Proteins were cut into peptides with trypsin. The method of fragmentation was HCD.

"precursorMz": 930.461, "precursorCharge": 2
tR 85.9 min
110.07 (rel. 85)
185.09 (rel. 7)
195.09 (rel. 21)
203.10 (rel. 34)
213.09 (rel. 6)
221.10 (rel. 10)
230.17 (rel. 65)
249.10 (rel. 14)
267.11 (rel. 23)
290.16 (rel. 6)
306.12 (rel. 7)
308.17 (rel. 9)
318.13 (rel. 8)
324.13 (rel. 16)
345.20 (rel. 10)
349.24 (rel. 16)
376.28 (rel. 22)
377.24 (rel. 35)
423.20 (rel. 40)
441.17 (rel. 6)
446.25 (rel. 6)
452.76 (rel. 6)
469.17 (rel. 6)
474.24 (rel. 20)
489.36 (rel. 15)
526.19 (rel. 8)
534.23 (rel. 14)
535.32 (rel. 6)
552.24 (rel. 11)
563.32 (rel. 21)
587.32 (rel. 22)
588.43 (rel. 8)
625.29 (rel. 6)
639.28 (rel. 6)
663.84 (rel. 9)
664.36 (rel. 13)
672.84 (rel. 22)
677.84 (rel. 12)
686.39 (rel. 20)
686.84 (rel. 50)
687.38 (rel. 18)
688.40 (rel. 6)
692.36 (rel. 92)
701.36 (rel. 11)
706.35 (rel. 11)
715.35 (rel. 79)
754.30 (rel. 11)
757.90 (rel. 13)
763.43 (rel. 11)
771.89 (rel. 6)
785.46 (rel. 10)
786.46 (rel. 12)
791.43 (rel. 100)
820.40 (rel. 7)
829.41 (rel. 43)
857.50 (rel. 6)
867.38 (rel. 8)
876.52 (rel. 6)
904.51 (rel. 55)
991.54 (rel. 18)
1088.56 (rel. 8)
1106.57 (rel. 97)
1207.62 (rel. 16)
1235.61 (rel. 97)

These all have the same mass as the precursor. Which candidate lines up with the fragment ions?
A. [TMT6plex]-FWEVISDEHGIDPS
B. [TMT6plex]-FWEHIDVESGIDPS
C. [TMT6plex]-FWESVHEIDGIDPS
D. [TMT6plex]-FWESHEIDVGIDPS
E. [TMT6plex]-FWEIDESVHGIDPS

The answer is A.

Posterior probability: 0.90
Peak assignments: b4 = 791.43; b8 = 1235.61; b7 = 1106.57; b3 = 692.36; Imm-H = 110.07; b10^2+ = 715.35; cleaved tag = 230.17; b5 = 904.51; b9^2+ = 686.84; b12^2+ = 829.41; internal HGID = 423.20; b1 = 377.24; y2 = 203.10; internal EH = 267.11; b2 = 563.32; internal HG = 195.09; b6 = 991.54; a8 = 1207.62; a1 = 349.24; internal EHG = 324.13; internal EH-H2O = 249.10; a3 = 664.36; b9-H2O^2+ = 677.84; a4 = 763.43; b10-H2O^2+ = 706.35; internal HGI = 308.17; y3 = 318.13; b7-H2O = 1088.56; internal EHG-H2O = 306.12; y2-H2O = 185.09; b12-H2O^2+ = 820.40; b11^2+ = 771.89; y6 = 625.29; a2 = 535.32; a5 = 876.52; internal SDEH = 469.17; internal DP = 213.09